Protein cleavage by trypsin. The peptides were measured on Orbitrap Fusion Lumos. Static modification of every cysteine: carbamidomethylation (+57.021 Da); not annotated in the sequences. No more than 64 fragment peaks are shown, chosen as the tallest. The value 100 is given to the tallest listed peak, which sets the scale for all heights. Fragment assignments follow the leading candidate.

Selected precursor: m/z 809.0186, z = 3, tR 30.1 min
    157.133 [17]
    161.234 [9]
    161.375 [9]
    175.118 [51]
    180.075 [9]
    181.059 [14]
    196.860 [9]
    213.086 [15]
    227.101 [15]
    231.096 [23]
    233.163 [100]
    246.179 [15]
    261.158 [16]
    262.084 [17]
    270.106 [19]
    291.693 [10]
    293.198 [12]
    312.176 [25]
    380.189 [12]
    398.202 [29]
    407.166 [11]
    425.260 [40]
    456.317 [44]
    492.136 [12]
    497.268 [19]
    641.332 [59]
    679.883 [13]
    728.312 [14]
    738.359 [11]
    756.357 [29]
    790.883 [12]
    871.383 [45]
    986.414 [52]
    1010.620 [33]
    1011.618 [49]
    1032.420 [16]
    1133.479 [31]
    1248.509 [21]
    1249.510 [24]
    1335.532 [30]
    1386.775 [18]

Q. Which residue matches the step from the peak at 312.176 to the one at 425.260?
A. The gap amounts to 113.084; the matching residue is leucine or isoleucine (L/I) at residue mass 113.084.

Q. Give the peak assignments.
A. 175.12 y1 | 213.09 PD internal | 233.16 a2 | 261.16 b2 | 270.11 PDG internal | 312.18 y2 | 398.20 PDGK internal | 425.26 y3 | 497.27 PDGKV internal | 641.33 y5 | 756.36 y6 | 871.38 y7 | 986.41 y8 | 1133.48 y9 | 1248.51 y10 | 1249.51 y10 isotope | 1335.53 y11

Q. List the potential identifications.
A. FLPDGKVDM[Oxidation]ASDFDDDTDIHR
Reliability: secure, 99%
Next best: nothing close

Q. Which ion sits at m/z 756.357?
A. The peak at m/z 756.357 belongs to y6, i.e. the last 6 residues (DTDIHR), charge 1+.

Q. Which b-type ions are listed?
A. b2.